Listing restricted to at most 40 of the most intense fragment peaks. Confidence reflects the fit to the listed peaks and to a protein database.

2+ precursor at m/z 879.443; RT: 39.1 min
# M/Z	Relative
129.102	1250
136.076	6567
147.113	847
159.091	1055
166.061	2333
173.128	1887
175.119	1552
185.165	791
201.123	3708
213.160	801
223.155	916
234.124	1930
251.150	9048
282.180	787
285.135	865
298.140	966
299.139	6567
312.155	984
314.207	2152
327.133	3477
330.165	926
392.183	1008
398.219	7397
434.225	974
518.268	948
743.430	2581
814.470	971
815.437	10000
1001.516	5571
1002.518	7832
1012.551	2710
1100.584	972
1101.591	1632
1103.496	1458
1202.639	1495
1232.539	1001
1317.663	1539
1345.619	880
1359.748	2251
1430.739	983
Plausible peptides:
1) TVLVLEGAMNENGPWK (90%)
Chemical formula: C78H124N20O24S; Share of listed intensity explained: 14%; Species: Echinococcus multilocularis
What each peak is:
129.10: y1-H2O
147.11: y1
159.09: immonium W
173.13: a2
201.12: b2
314.21: b3
1103.50: y10
1232.54: y11
1345.62: y12
Looks chimeric with: IHFPLATYAPVISAEK (2+, m/z 878.99): b2 251.15, b3 398.22, y4 434.23, y7 743.43, y8 814.47, y13 1359.75

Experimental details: The sample analysed here came from Echinococcus multilocularis. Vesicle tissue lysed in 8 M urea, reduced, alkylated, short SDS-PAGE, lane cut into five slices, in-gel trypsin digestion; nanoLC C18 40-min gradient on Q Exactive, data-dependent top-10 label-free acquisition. Sample details: material: metacestode vesicle tissue; method: nanoLC C18, Q Exactive, data-dependent label-free. Peptides were produced with trypsin as the protease. The experiment used HCD for fragmentation.